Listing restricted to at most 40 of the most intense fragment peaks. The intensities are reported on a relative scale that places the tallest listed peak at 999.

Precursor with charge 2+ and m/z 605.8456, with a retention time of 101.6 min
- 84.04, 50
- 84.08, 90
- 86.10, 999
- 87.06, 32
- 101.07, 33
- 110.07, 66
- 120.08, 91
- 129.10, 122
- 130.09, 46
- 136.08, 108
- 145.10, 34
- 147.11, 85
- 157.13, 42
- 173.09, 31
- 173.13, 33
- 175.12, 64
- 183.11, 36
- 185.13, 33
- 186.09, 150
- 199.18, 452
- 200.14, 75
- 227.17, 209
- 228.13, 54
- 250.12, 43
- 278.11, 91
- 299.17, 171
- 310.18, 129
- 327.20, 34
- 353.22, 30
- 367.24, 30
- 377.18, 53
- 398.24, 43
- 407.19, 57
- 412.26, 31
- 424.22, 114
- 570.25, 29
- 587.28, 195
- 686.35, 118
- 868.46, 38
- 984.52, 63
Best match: LLANIVYNYK (99%)
Modified residues: none | Formula: C58H91N13O15 | Monoisotopic mass: 1209.6758 Da | Precursor mass error: +0.7 ppm | Bonds covered: 7 of 9 | Protein: Proteasome subunit beta (A0A5K4F079) | Position in protein: 144-153 | Order not shown by the fragments: A3-N4
Peak assignments: {"84.08": "Imm-K-NH3", "86.10": "Imm-L/I", "87.06": "Imm-N", "129.10": "y1-H2O", "130.09": "y1-NH3", "136.08": "Imm-Y", "147.11": "y1", "157.13": "internal-LA-CO", "185.13": "internal-LA", "186.09": "internal-AN", "199.18": "a2", "200.14": "internal-NI-CO", "227.17": "b2", "228.13": "internal-NI", "250.12": "internal-YN-CO", "278.11": "internal-YN", "299.17": "internal-LAN", "310.18": "y2", "327.20": "internal-NIV", "377.18": "internal-VYN", "398.24": "internal-ANIV", "407.19": "y3-NH3", "412.26": "b4", "424.22": "y3", "570.25": "y4-NH3", "587.28": "y4", "686.35": "y5", "984.52": "y8"}

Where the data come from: The sample was obtained from Schistosoma mansoni. Recorded for this sample: material: male posterior third (back end); time: adult, 45 days after mouse infection; sex: male. Digested with trypsin.